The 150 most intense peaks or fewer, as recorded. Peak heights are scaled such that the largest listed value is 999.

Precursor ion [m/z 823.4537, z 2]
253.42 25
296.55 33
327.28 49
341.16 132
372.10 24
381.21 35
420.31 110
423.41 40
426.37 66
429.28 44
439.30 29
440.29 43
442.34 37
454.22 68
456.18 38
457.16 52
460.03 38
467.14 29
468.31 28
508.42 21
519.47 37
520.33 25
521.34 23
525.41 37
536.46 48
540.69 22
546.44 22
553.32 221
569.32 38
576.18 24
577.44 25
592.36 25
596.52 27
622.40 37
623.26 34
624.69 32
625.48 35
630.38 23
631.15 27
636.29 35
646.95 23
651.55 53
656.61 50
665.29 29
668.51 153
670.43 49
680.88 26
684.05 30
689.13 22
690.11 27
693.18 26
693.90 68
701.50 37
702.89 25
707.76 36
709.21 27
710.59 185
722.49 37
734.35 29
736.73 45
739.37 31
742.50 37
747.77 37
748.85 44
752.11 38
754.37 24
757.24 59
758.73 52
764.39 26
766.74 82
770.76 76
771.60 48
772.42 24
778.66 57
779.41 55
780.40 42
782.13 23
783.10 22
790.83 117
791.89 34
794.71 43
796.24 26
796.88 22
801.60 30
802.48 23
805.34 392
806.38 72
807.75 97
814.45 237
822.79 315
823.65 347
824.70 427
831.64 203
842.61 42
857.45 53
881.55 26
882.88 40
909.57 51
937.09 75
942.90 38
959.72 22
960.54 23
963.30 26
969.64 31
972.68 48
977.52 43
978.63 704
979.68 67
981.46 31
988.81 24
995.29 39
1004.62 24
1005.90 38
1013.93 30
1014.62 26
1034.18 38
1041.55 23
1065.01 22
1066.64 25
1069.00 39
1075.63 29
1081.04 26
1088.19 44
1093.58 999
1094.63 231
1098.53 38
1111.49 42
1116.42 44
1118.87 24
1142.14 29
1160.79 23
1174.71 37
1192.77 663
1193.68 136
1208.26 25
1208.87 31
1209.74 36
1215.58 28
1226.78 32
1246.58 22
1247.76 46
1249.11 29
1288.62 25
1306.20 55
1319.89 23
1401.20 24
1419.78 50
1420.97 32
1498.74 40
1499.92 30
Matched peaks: 420.31 is y4, 519.47 is y5 +V, 881.55 is y9, 978.63 is y10 +P, 1093.58 is y11 +D, 1192.77 is y12 +V, 1419.78 is y14 +NI, 710.59 is y14²⁺, 766.74 is y15²⁺ +I, 341.16 is b3 +IIN, 553.32 is b5 +IV, 668.51 is b6 +D, 1226.78 is b12, 960.54 is y10-H2O, 536.46 is b5-NH3, 426.37 is a4, 525.41 is a5, 814.45 is p-H2O²⁺, 979.68 is y10 M+1, 1094.63 is y11 M+1, 1193.68 is y12 M+1, 1420.97 is y14 M+1
Peptide: IINIVDPTSSSVSVSK 0.99
Modifications: none; Molecular formula: C71H124N18O26; Calculated mass: 1644.8934 Da; Precursor error: -0.3 ppm; Intensity explained: 41%; Bond coverage: 9 of 15; Observed mass: 1644.893 Da

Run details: Seven gut bacterial species were grown in YCFA medium with wheat straw fiber or fructose as single cultures, pairwise cultures and four-member consortia to test how community partners reshape each species' proteome. Cell pellets and culture supernatants were profiled by GeLC-MS/MS or fractionated shotgun proteomics. The proteins underwent trypsin digestion. The fragments were produced by CID. Fragments were measured at unit resolution, so match them within 0.5 m/z.